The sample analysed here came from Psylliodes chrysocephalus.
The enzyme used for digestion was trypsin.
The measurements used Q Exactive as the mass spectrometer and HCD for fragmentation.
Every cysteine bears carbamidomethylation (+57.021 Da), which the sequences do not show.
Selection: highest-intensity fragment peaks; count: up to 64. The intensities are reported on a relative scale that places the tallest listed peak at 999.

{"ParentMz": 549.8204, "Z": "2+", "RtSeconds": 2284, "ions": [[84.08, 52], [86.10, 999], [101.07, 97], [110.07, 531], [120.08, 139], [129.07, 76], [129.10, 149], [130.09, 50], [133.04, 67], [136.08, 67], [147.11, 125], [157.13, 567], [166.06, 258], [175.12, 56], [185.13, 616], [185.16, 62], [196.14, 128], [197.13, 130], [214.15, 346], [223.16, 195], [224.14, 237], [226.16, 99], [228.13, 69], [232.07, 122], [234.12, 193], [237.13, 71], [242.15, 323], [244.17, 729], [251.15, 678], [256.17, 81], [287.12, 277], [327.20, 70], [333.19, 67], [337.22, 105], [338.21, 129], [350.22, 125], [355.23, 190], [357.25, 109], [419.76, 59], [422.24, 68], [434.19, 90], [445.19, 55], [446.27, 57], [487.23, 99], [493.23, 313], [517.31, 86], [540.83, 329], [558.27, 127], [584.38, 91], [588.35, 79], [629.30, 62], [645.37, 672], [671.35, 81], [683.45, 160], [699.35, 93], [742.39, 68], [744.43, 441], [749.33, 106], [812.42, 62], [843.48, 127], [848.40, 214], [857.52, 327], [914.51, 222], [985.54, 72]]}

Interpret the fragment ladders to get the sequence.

A neutral mass of 1097.626 Da follows from the precursor at m/z 549.8204 with charge 2+.

From a start of water plus a proton (19.018), the y ions read from the C-terminal end:
y1 147.11: +128.09 = K
y2 244.17: +97.06 = P
y3 357.25: +113.08 = L/I
y5 584.38: +227.13 = a gap that could be A + R, or L/I + N, or Q + V
y6 683.45: +99.07 = V
y7 843.48: +160.03 = C(+57.02)
y8 914.51: +71.03 = A
From: last y ion; to: whole peptide (MH+); difference: 184.12 = a gap that could be A + L/I

b ladder as read from the N-terminus, with a proton (1.007) as the base:
b2 185.13: +184.12 = a gap that could be A + L/I
b3 256.17: +71.04 = A
b ion 629.30: +373.13 = a gap (residues unknown)
b ion 742.39: +113.09 = L/I
Gap between the last b ion and the whole peptide (MH+, less water): 338.23 = a gap (residues unknown)

From b 629.30, y 584.38 and the neutral mass: 114.04 = N

From these steps alone: [184.12]ACVNLLPK. Mass does not tell L from I, so L stands for either.

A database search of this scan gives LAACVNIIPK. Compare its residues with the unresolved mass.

184.12 Da is LA, whose residues add up to 184.121.
Its calculated mass is 1097.627 Da, and the precursor gives 1097.626.

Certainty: near certain, 99%
What each peak is:
ion	m/z
immonium K-NH3	84.08
immonium L/I	86.10
y1-H2O	129.10
y1-NH3	130.09
immonium C(cam)	133.04
y1	147.11
a2	157.13
b2	185.13
y2-H2O	226.16
y2	244.17
b3	256.17
int. VNI	327.20
y3	357.25
y7^2	422.24
int. ACVN	445.19
int. CVNI	487.23
y5	584.38
b6	629.30
y6	683.45
b7	742.39
y7	843.48
y8	914.51